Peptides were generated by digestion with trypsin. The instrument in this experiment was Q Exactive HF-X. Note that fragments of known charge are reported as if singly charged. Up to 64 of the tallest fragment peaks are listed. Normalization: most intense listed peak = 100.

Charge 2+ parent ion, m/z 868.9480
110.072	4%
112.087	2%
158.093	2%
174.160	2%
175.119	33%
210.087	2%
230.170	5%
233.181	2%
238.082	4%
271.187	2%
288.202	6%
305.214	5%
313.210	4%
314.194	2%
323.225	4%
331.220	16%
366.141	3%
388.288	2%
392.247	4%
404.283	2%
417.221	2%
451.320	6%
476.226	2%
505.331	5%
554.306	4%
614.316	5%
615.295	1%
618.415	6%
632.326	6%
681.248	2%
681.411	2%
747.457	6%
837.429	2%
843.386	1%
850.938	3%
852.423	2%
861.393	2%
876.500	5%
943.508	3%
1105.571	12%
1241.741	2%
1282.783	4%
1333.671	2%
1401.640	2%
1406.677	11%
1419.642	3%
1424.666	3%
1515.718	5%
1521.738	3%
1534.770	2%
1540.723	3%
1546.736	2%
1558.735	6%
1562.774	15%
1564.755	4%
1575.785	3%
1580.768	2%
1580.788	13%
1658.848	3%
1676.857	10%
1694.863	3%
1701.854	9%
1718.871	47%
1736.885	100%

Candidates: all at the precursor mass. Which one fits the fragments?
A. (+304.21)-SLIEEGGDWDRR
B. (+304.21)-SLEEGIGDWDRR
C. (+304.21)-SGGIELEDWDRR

Option: A; peptide: (+304.21)-SLIEEGGDWDRR.

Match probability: 99%
Fragment ions:
ion	m/z
R-NH3 immonium	112.087
y1-NH3	158.093
y1	175.119
whole tag	305.214
y2-H2O	313.210
y2-NH3	314.194
y2	331.220
b1	392.247
b2	505.331
y4-H2O	614.316
y4-NH3	615.295
b3	618.415
y4	632.326
b4	747.457
y7-H2O	843.386
y7	861.393
b5	876.500
b8	1105.571
b10	1406.677
b11	1562.774
p	1736.885